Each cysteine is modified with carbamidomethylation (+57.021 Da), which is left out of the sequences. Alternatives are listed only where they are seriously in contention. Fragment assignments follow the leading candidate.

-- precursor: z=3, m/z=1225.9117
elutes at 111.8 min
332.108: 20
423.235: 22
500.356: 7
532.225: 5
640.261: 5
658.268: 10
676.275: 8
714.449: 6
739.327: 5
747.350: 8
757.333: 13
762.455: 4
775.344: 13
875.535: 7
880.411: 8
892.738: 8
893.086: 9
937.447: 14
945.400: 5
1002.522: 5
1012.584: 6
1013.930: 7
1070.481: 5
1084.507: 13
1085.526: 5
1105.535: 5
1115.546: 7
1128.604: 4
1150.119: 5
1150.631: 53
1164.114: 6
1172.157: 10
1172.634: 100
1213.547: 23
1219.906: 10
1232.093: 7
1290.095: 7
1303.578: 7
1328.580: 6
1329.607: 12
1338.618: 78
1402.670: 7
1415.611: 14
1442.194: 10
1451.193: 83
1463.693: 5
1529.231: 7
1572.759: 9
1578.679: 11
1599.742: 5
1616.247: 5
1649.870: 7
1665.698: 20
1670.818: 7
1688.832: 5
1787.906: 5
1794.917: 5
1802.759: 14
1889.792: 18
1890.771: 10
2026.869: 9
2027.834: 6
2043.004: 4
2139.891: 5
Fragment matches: 423.235 (y3 +FTR); 880.411 (y8); 937.447 (y9 +G); 1084.507 (y10 +F); 1213.547 (y11 +E); 1328.580 (y12 +D); 1415.611 (y13 +S); 1578.679 (y14 +Y); 1665.698 (y15 +S); 1802.759 (y16 +H); 1889.792 (y17 +S); 945.400 (y17++); 2026.869 (y18 +H); 1013.930 (y18++); 1070.481 (y19++ +L); 1290.095 (y24++); 1338.618 (y25++ +P); 1402.670 (y26++ +K); 1451.193 (y27++ +P); 1529.231 (y29++ +GV); 1572.759 (y30++ +S); 1616.247 (y31++ +S); 1115.546 (y32+++ +L); 332.108 (b3 +SED); 532.225 (b5 +LS); 676.275 (b7 +SG); 775.344 (b8 +V); 1649.870 (b17); 1232.093 (b24++); 1329.607 (y25-H2O++); 1442.194 (y27-H2O++); 658.268 (b7-H2O); 757.333 (b8-H2O); 747.350 (a8); 1219.906 (precursor-H2O+++)
Leading candidate: SEDLSSGVPKPPAASILHSHSYSDEFGPSGTDFTR
ID confidence: 99%
PTMs: none; Monoisotopic mass: 3674.7125 Da; Precursor mass error: +0.2 ppm; Bonds covered: 22 of 34; Source protein: Ras/Rap GTPase-activating protein SynGAP (Syngap1, F6SEU4); Residues: 985-1019; Residues whose order the peaks leave open: S1-D3, P12-I16, P28-D32, F33-R35

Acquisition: The sample was prepared from Mus musculus. Conditions of this sample: genotype: wild type. Enzyme: trypsin. Measured on Q Exactive Plus (HCD).